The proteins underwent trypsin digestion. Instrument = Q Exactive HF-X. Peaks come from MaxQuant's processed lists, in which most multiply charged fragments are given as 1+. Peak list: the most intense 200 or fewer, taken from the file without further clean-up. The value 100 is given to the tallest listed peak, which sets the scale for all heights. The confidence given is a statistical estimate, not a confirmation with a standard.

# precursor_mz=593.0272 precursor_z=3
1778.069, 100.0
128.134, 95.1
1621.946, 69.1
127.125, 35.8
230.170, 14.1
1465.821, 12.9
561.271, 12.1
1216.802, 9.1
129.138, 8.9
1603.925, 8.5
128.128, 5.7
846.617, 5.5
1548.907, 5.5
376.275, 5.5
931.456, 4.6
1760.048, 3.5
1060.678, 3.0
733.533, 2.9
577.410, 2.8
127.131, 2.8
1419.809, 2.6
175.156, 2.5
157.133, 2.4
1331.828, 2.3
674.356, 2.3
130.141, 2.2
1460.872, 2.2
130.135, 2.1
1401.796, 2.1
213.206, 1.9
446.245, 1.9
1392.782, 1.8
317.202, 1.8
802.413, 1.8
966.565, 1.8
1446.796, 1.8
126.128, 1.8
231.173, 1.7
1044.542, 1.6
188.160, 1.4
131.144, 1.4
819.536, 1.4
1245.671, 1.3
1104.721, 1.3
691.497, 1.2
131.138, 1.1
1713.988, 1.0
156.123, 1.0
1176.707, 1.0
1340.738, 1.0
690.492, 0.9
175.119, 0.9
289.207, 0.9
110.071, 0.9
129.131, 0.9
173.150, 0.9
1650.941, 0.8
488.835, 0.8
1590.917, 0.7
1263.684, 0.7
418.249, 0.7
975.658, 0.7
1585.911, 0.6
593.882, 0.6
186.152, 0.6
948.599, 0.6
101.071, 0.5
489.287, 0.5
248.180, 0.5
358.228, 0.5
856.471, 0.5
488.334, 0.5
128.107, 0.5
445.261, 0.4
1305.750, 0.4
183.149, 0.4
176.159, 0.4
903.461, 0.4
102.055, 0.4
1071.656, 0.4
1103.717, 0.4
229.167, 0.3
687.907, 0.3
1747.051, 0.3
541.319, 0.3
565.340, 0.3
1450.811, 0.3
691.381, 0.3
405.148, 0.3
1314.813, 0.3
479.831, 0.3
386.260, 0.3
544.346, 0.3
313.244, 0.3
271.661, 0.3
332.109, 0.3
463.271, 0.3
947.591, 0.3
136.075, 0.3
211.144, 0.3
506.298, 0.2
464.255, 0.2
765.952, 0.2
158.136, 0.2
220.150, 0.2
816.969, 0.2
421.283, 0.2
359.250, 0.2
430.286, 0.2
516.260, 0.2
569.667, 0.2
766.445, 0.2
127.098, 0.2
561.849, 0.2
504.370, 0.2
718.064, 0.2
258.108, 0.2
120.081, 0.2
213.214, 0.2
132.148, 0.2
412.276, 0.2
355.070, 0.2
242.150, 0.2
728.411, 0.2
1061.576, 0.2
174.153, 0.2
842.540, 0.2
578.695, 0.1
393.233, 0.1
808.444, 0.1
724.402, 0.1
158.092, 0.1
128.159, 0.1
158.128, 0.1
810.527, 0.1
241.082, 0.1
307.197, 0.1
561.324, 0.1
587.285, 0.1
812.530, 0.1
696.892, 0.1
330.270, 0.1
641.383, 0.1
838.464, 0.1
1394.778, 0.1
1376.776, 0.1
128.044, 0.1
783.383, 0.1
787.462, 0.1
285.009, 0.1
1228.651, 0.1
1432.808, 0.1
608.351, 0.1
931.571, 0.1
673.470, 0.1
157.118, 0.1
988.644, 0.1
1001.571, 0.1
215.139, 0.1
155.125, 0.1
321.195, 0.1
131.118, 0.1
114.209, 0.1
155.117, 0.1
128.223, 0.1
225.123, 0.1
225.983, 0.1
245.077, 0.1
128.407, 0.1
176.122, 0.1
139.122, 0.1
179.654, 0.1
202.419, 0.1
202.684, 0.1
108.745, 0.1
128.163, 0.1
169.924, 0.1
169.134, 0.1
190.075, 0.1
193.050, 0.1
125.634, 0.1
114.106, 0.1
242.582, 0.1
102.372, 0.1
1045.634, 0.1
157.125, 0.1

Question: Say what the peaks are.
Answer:
- imm(Q), 101.071
- imm(E), 102.055
- tag reporter, 126.128
- tag reporter, 127.125
- tag reporter, 127.131
- tag reporter, 128.128
- tag reporter, 128.134
- tag reporter, 129.131
- tag reporter, 129.138
- tag reporter, 130.135
- tag reporter, 130.141
- tag reporter, 131.138
- tag reporter, 131.144
- tag reporter M+1, 132.148
- tag ion, 230.170
- tag ion M+1, 231.173
- a1, 289.207
- b1, 317.202
- y1-NH3, 359.250
- y1, 376.275
- a2, 418.249
- b2, 446.245
- y4++, 488.334
- b3, 561.271
- b4, 674.356
- y2, 733.533
- b5, 802.413
- y3, 846.617
- a6, 903.461
- b6, 931.456
- y4, 975.658
- b7, 1044.542
- y5, 1103.717
- y6, 1216.802
- y7-NH3, 1314.813
- y7, 1331.828
- b8, 1401.796
- y8, 1460.872

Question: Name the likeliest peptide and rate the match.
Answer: (+229.16)-SEDLQEIK(+229.16)K(+229.16) (high)

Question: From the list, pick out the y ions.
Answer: y1, y2, y3, y4, y5, y6, y7 and y8.

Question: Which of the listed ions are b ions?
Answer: b1, b2, b3, b4, b5, b6, b7 and b8.

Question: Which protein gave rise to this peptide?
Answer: Mitochondrial proton/calcium exchanger protein (LETM1, O95202), residues 580 to 588.